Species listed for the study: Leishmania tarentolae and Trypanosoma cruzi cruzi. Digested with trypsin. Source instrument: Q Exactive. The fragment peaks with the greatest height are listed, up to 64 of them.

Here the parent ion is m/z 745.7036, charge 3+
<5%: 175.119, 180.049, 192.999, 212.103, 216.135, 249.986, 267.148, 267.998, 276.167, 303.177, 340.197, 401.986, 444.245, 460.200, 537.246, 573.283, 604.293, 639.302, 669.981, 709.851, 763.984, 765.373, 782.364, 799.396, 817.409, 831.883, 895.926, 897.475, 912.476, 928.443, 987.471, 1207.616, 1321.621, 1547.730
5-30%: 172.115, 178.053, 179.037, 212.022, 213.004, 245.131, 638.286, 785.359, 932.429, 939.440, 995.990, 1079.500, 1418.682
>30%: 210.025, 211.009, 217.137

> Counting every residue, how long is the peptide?
Length: 18 residues.

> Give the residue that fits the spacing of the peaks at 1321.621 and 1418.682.
Gap of 97.061 observed, consistent with residue mass 97.053 for proline (P).

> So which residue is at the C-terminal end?
Arginine, symbol R.

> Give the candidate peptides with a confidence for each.
MILSKDEPNKFFFTC(cam)TTR
Posterior probability: 0.99

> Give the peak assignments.
175.119: y1; 276.167: y2; 537.246: y4; 638.286: y5; 785.359: y6; 932.429: y7; 1079.500: y8; 604.293: y9++; 1321.621: y10; 1418.682: y11; 709.851: y11++; 1547.730: y12; 831.883: y13++; 895.926: y14++; 939.440: y15++; 995.990: y16++; 245.131: b2; 817.409: b7; 799.396: b13++; 765.373: y12-H2O++; 987.471: y16-NH3++; 217.137: a2; 340.197: int PNK; 444.245: int LSKD; 460.200: int SKDE

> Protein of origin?
Small ribosomal subunit protein mS29 (C3747_202g20, A0A2V2VYK7, Trypanosoma cruzi), residues 342 to 359 (other genes whose proteins hold it: 2).

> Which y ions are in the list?
y1, y2, y4, y5, y6, y7, y8, y9, y10, y11, y12, y13, y14, y15 and y16.

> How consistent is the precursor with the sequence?
The theoretical m/z is 745.7027, which gives an error of +1.2 ppm.